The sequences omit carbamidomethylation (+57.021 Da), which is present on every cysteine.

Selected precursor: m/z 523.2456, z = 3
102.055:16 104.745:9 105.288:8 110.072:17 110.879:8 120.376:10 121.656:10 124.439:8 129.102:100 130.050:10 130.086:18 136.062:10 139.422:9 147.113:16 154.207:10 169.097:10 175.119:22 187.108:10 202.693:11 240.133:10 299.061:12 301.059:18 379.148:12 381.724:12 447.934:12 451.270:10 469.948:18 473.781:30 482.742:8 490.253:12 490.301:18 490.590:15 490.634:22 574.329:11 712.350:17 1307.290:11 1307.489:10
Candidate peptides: unidentified

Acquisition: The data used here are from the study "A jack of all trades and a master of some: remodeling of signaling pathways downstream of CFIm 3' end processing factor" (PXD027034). Species of origin: Homo sapiens. The sample: material: cultured cells (cell line). Instrument of acquisition: Q Exactive HF.